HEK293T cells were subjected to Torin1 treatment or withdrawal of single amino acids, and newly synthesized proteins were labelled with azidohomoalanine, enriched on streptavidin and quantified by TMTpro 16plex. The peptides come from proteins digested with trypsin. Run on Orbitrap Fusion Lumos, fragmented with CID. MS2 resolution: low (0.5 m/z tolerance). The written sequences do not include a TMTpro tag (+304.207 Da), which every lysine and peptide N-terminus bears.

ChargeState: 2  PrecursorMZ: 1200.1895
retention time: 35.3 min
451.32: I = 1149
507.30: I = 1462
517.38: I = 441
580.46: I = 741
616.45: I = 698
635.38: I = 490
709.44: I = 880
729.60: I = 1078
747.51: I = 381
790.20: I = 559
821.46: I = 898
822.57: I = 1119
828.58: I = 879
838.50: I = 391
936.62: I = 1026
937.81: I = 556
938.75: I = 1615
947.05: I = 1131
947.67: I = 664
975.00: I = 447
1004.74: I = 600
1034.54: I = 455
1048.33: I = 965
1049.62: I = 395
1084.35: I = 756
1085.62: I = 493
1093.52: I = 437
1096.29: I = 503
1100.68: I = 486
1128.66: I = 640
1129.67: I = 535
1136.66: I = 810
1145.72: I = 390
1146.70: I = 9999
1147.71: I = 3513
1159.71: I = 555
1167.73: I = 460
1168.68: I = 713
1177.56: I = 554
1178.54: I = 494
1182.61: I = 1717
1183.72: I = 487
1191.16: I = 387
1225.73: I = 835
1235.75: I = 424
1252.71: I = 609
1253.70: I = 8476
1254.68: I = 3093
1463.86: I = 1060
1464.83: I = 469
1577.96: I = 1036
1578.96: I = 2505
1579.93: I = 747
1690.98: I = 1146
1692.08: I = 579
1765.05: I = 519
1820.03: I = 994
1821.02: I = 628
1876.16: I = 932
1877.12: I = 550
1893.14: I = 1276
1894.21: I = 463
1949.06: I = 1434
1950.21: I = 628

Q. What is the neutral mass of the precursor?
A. From (m/z − 1.00728) × 2 we get 2398.364 Da.

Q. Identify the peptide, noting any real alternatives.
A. SDQWKPLNLEEK, probability 99%

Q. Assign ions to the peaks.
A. y1 +K (451.32) | y2 +E (580.46) | y3 +E (709.44) | y4 +L (822.57) | y5 +N (936.62) | y6 +L (1049.62) | y7 +P (1146.70) | y8 +K (1578.96) | y8++ (790.20) | y9 +W (1765.05) | y10 +Q (1893.14) | y10++ (947.05) | y11++ +D (1004.74) | b2 +SD (507.30) | b3 +Q (635.38) | b4 +W (821.46) | b5 +K (1253.70) | b7 +PL (1463.86) | b8 +N (1577.96) | b9 +L (1690.98) | b10 +E (1820.03) | b11 +E (1949.06) | y7-H2O (1128.66) | y10-NH3 (1876.16) | b5-H2O (1235.75) | a5 (1225.73) | prec-H2O++ (1191.16) | y5 isotope (937.81) | y7 isotope (1147.71) | b5 isotope (1254.68) | b7 isotope (1464.83) | y8 isotope (1579.93) | b9 isotope (1692.08) | b10 isotope (1821.02) | y10-NH3 isotope (1877.12) | y10 isotope (1894.21) | b11 isotope (1950.21)